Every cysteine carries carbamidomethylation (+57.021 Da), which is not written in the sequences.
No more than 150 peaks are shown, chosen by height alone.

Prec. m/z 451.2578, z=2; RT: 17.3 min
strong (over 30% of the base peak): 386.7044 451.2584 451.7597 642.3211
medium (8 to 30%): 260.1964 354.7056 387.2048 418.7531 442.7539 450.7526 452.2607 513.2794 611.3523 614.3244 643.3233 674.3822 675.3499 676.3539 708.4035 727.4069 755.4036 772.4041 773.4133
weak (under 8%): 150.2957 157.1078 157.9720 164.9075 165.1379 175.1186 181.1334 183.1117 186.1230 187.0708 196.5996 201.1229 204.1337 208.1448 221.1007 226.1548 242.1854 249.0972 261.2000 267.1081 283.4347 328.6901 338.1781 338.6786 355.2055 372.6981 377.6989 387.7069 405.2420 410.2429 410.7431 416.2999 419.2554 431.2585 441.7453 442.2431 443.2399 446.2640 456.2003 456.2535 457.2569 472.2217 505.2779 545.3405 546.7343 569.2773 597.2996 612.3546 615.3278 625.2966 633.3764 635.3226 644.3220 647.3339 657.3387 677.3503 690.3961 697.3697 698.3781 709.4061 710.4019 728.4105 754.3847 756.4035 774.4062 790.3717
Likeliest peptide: RVAEGELK, 85%
Modifications: none | Chemical formula: C38H68N12O13 | Calculated monoisotopic mass: 900.5029 Da | Explained intensity: 48% | Cleavages seen: 4 of 7 | Protein match: CRISPR type III-B/RAMP module-associated protein Cmr5 (aq_384, O66705) | Residues: 122-129 | Organism: Aquifex aeolicus | Precursor neutral mass: 900.501 Da | Order not fixed by the main ion series: R1-E4
Fragment ions: 242.1854 is y2-H2O; 260.1964 is y2; 261.2000 is y2 isotope; 446.2640 is y4; 451.2584 is prec++; 451.7597 is prec++ isotope; 452.2607 is prec++ 2nd isotope; 456.2535 is b4; 457.2569 is b4 isotope; 513.2794 is b5; 614.3244 is a6; 615.3278 is a6 isotope; 625.2966 is b6-NH3; 642.3211 is b6; 643.3233 is b6 isotope; 644.3220 is b6 2nd isotope; 727.4069 is y7-H2O; 728.4105 is y7-H2O isotope; 755.4036 is b7; 756.4035 is b7 isotope
Further peaks fit a co-eluting peptide: KPPM[Oxidation]GGIGK/2 at m/z 450.75, with 204.1337 is y2; 226.1548 is b2; 431.2585 is y5; 675.3499 is y7; 697.3697 is b7; 772.4041 is y8

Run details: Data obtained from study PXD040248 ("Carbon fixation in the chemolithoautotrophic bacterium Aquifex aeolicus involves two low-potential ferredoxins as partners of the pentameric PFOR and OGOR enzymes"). Sample species: Aquifex aeolicus. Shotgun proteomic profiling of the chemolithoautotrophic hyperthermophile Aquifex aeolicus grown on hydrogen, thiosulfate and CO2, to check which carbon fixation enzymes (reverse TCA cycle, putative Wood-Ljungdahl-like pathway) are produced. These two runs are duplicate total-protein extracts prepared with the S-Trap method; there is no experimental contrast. Experimental condition: strain: VF5; material: cells; medium: SME mineral medium with thiosulfate under H2/CO2; time: late exponential phase; extract: total protein extract (5% SDS), S-Trap digestion. Digestion enzyme: trypsin. The peptide ions were fragmented by HCD; the mass spectrometer was Q Exactive.